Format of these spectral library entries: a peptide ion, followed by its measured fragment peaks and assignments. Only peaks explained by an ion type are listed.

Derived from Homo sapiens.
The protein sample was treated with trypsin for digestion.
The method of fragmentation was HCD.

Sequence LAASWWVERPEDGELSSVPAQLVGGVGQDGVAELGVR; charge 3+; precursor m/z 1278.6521
159.092 3 imm W
169.097 2 internal PA
175.119 7 y1
185.128 4 b2
297.155 36 internal PAQ
331.207 12 y3
341.219 2 internal QLV
343.198 2 b4
396.222 2 internal VPAQ
410.239 29 internal PAQL
444.292 12 y4
501.284 3 a5
509.306 19 internal PAQLV
511.267 3 b5-18
528.195 4 internal PEDGE
529.283 2 b5
566.325 2 internal PAQLVG
573.332 11 y5
644.378 20 y6
715.355 3 b6
800.460 31 y8
805.378 2 b14-17^2
813.874 12 b14^2
861.431 3 b15-18^2
870.421 9 b15^2
911.493 38 y19^2
913.945 3 b16^2
915.485 13 y9
943.475 3 b8
948.447 8 b17-18^2
961.022 3 y20^2
997.984 8 b18-18^2
1043.543 10 y10
1099.569 29 b9
1100.567 83 y11
1199.642 14 y12
1211.593 9 b22^2
1256.654 30 y13
1313.678 100 y14
1325.673 3 b11
1412.744 43 y15
1440.686 15 b12
1525.814 17 y16
1560.304 5 y31^2
1626.758 9 b14
1739.822 11 b15
1804.955 3 y19-17
1821.975 79 y19
1994.931 6 b18-18
2012.978 68 b18
Match probability: 99%